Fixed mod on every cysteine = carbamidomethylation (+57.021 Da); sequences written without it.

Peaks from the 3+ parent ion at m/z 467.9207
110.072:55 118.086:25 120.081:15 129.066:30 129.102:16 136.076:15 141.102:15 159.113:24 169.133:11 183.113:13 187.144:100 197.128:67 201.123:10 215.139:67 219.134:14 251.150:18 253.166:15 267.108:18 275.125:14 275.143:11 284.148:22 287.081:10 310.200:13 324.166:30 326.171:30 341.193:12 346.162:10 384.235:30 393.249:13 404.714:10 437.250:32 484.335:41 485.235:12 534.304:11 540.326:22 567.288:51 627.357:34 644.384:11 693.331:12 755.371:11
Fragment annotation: {"110.072": "imm H", "129.102": "y1-H2O", "159.113": "a2", "275.143": "y5-H2O^2", "284.148": "y5^2", "324.166": "b3", "341.193": "y3", "437.250": "b4", "534.304": "b5", "567.288": "y5", "755.371": "y7"}
Rank 1: SVHLPISTPEGHK - secure, 99%
Formula: C62H100N18O19
Monoisotopic mass: 1400.7412 Da
Error: -0.7 ppm
Share of listed intensity explained: 29%
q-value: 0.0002
From protein: Uncharacterized protein CLU1/cluA/TIF31 involved in mitochondrial morphology/distribution, also found associated with eIF-3 (A0A0F7SHE6)
Neutral mass: 1400.740 Da

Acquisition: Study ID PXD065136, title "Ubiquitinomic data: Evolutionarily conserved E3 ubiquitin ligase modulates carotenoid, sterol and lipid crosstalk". Derived from Phaffia rhodozyma. Conditions of this sample: strain: CBS 6938; genotype: wild type; material: cells; time: 12 h culture; extract: K-ε-GG ubiquitin remnant peptide enrichment. Digestion protease: trypsin. Precursors were fragmented using HCD; instrument: Q Exactive HF-X.